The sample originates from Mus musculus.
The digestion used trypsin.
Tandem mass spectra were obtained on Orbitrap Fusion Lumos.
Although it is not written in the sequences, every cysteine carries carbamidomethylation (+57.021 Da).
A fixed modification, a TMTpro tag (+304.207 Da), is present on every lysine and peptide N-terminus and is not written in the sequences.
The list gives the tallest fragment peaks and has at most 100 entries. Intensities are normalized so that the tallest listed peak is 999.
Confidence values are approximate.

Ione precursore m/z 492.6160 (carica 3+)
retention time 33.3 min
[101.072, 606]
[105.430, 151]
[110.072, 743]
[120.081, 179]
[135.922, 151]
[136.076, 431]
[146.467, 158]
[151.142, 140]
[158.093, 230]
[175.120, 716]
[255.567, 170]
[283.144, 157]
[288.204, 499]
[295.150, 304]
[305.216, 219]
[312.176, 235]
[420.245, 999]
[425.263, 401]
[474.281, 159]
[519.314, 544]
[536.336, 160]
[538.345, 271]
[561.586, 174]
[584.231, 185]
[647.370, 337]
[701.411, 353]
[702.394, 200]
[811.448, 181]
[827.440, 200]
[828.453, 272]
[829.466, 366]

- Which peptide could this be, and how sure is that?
  DVQQYILHR
How sure: very high, 99%

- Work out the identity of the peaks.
  y1 175.120; y2 312.176; y3 425.263; y4 538.345; y5 701.411; y6 829.466; b1 420.245; b2 519.314; b3 647.370; y1-NH3 158.093; y2-NH3 295.150; immonium Q 101.072; immonium H 110.072; immonium Y 136.076; cleaved tag 305.216

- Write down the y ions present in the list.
  y1, y2, y3, y4, y5 and y6.